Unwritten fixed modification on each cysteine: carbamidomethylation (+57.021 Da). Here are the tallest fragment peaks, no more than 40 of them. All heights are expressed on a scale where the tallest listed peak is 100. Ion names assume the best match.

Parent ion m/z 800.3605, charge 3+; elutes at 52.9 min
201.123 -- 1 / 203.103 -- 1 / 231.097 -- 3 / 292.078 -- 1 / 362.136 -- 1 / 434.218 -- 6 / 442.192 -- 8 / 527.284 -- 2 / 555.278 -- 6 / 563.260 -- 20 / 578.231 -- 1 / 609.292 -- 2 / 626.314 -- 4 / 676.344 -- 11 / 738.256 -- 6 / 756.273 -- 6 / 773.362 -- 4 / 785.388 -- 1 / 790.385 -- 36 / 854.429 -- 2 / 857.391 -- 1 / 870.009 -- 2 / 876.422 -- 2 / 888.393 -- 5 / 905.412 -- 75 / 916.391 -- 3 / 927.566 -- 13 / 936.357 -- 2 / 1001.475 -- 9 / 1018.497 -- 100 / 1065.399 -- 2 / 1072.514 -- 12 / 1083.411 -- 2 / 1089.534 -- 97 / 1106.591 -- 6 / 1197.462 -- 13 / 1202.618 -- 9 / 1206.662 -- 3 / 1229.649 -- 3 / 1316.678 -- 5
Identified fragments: 203.10 a2, 231.10 b2, 292.08 int MC, 362.14 b3, 434.22 y3, 442.19 int PTEN, 555.28 int PTENL, 563.26 y4, 626.31 int PTENLA, 676.34 y5, 738.26 b6-H2O, 756.27 b6, 773.36 y6-NH3, 790.39 y6, 888.39 y7-NH3, 905.41 y7, 936.36 b8-H2O, 1001.48 y8-NH3, 1018.50 y8, 1065.40 b9-H2O, 1072.51 y9-NH3, 1083.41 b9, 1089.53 y9, 1197.46 b10, 1202.62 y10
Suggested sequence: TEMCSFPTENLAIDNIEMQR
Est. probability: 0.99
Matched intensity: 90%; Bond coverage: 12 of 19; Precursor neutral mass: 2398.060 Da; Residues whose order the peaks leave open: T1-E2, C4-F6, P7-E9, M18-R20

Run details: Protease for the digest: trypsin. Instrument | Q Exactive.